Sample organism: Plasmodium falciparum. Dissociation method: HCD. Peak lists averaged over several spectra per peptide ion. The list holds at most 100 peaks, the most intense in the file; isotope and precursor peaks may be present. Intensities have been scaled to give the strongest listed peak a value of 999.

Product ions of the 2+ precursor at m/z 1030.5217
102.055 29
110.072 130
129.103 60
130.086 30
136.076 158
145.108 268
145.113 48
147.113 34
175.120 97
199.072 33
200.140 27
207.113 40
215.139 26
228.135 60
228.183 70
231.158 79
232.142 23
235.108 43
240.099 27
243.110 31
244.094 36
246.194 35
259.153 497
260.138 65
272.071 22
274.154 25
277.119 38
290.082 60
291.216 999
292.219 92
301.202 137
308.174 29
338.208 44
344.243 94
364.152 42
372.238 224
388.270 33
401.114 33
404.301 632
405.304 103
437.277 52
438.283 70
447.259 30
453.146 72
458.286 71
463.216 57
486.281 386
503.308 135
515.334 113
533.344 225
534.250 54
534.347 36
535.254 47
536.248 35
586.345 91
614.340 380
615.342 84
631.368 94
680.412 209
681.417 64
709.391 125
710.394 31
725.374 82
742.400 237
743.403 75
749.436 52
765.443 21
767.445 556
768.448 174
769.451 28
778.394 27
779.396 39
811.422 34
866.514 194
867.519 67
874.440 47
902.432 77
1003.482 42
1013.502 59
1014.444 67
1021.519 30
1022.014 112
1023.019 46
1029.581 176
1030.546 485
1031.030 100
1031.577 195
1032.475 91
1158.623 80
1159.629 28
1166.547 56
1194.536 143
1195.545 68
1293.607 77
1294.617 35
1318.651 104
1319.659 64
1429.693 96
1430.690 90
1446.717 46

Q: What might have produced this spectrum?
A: (+144.10)-NLNQQC(+57.02)EYVSFEIK(+144.10)
Estimated confidence: very strong
Other possibilities: none

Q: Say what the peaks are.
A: 102.055 E immonium, 136.076 Y immonium, 145.108 intact tag, 200.140 int(LN-CO), 207.113 int(SF-CO), 228.135 int(LN), 231.158 a1, 235.108 int(SF), 243.110 int(NQ), 259.153 b1, 272.071 int(C(+57.02)E-H2O), 277.119 int(FE), 290.082 int(C(+57.02)E), 291.216 y1, 292.219 y1 isotope, 344.243 a2, 364.152 int(SFE), 372.238 b2, 404.301 y2, 405.304 y2 isotope, 453.146 int(C(+57.02)EY), 458.286 a3, 463.216 int(VSFE), 486.281 b3, 515.334 y3-H2O, 533.344 y3, 534.347 y3 isotope, 586.345 a4, 614.340 b4, 615.342 b4 isotope, 680.412 y4, 681.417 y4 isotope, 725.374 b5-NH3, 742.400 b5, 743.403 b5 isotope, 749.436 y5-H2O, 767.445 y5, 768.448 y5 isotope, 769.451 y5 2nd isotope, 866.514 y6, 867.519 y6 isotope, 874.440 a6, 902.432 b6, 1014.444 b7-NH3, 1021.519 precursor-H2O 2+, 1022.014 precursor-NH3 2+, 1158.623 y8, 1159.629 y8 isotope, 1166.547 a8, 1194.536 b8, 1195.545 b8 isotope, 1293.607 b9, 1294.617 b9 isotope, 1318.651 y9, 1319.659 y9 isotope, 1429.693 y10-NH3, 1430.690 y10-NH3 isotope, 1446.717 y10

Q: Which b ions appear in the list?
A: b1, b2, b3, b4, b5, b6, b8 and b9.

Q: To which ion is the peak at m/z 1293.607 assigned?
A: The ion observed at m/z 1293.607 is b9. It represents the first 9 residues (NLNQQCEYV), charge 1+.